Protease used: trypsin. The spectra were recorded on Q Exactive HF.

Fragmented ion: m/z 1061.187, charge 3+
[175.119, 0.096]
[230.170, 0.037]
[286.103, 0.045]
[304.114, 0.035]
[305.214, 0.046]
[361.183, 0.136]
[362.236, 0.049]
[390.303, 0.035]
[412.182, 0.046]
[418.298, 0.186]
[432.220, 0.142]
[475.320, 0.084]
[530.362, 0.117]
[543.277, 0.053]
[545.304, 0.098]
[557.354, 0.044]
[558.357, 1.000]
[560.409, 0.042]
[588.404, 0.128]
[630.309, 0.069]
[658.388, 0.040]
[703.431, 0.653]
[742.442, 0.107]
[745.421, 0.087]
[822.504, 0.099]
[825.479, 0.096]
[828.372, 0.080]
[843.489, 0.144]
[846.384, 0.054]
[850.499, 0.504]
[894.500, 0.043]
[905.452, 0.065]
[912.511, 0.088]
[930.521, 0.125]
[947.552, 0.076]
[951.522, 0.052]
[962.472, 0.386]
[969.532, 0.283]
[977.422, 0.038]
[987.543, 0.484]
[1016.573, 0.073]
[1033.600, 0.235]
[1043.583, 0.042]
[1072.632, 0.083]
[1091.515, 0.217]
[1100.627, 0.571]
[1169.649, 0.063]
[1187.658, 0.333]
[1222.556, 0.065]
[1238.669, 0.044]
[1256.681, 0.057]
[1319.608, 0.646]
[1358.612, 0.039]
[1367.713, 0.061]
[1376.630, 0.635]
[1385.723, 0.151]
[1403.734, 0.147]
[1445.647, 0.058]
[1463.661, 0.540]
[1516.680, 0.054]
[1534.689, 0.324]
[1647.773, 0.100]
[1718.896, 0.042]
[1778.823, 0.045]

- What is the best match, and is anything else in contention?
  (+304.21)-GPVPSTSGISSEMLASGPMEGC(+57.02)SLLAGER
Confidence in the match: 0.99

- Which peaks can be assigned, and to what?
  175.119: y1
361.183: y3
432.220: y4
545.304: y5
658.388: y6
745.421: y7
905.452: y8
962.472: y9
1091.515: y10
1222.556: y11
1319.608: y12
1376.630: y13
1463.661: y14
1534.689: y15
1647.773: y16
1778.823: y17
362.236: b1
558.357: b3
742.442: b5
843.489: b6
930.521: b7
987.543: b8
1100.627: b9
1187.658: b10
1403.734: b12
1718.896: b15
1358.612: y13-H2O
1445.647: y14-H2O
1516.680: y15-H2O
825.479: b6-H2O
912.511: b7-H2O
969.532: b8-H2O
1169.649: b10-H2O
1256.681: b11-H2O
1385.723: b12-H2O
530.362: a3
1072.632: a9
286.103: int(SSE-H2O)
304.114: int(SSE)
543.277: int(PSTSGI)
305.214: cleaved tag

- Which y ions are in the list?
  y1, y3, y4, y5, y6, y7, y8, y9, y10, y11, y12, y13, y14, y15, y16 and y17.

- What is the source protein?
  Ubiquitin carboxyl-terminal hydrolase 19 (Usp19, Q6J1Y9), residues 975 to 1003.

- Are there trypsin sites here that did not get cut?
  Missed sites: 0.

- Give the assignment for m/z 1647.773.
  For m/z 1647.773, the assignment is y16: the last 16 residues (LASGPMEGCSLLAGER), charge 1+.